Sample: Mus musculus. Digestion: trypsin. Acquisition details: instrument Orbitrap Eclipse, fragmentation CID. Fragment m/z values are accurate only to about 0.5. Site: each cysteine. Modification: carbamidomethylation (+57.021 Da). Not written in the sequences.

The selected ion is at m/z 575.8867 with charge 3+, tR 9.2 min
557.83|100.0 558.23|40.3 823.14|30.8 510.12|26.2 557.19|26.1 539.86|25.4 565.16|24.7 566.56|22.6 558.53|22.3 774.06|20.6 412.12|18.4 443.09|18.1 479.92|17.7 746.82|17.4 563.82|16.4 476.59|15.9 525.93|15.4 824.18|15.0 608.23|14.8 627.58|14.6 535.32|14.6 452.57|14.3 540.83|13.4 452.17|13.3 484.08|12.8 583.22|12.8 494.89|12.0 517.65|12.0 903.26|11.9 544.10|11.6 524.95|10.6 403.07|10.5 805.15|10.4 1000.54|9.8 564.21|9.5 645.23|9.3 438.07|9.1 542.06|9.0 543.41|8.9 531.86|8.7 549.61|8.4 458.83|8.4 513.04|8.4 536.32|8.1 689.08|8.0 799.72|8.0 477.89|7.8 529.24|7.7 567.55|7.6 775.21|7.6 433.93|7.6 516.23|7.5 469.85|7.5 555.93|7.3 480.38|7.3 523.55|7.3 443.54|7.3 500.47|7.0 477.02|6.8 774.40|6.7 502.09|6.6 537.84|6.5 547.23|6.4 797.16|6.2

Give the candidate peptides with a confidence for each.
KEEEEEEDEDDDSK - 99%

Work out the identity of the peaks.
412.12 y7(2+), 452.17 b7(2+), 476.59 y8(2+), 516.23 b4, 645.23 b5, 746.82 b12(2+), 774.40 b6, 823.14 y7, 824.18 y7 iso1, 903.26 b7

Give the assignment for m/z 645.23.
The signal at m/z 645.23 is annotated b5: the first 5 residues (KEEEE), charge 1+.

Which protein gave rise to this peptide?
Chromodomain-helicase-DNA-binding protein 4 (Chd4, Q6PDQ2), residues 126 to 139.

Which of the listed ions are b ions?
b4, b5, b6, b7 and b12.